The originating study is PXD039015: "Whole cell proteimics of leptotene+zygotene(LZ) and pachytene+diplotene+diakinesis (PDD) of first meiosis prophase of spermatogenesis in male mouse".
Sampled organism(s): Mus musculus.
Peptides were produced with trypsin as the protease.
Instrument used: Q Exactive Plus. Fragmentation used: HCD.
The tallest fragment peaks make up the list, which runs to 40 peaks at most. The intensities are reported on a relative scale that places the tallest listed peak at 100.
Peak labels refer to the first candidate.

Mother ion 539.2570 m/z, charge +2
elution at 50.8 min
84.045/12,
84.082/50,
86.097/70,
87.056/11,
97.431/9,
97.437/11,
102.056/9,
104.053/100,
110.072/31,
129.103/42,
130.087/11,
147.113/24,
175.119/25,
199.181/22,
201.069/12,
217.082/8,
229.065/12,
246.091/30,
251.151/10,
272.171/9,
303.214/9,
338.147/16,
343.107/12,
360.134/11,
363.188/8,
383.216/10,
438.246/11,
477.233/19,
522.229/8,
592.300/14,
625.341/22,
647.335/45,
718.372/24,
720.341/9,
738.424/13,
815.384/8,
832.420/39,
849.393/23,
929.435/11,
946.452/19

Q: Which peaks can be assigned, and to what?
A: 84.045 (E-H2O immonium) | 84.082 (K-NH3 immonium) | 86.097 (L/I immonium) | 87.056 (N immonium) | 102.056 (E immonium) | 104.053 (M immonium) | 129.103 (y1-H2O) | 130.087 (y1-NH3) | 147.113 (y1) | 217.082 (internal SE) | 229.065 (b2-NH3) | 246.091 (b2) | 343.107 (b3-NH3) | 360.134 (b3) | 363.188 (y3) | 477.233 (y4) | 647.335 (y6) | 718.372 (y7) | 815.384 (y8-NH3) | 832.420 (y8) | 929.435 (y9-NH3) | 946.452 (y9)

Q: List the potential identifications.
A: {"MNNAGLNSEK": "99%"}

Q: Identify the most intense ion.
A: Ion: M immonium. m/z: 104.053. Corresponds to the immonium ion of methionine.

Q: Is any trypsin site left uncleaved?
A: No missed cleavages.

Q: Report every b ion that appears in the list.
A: b2 and b3.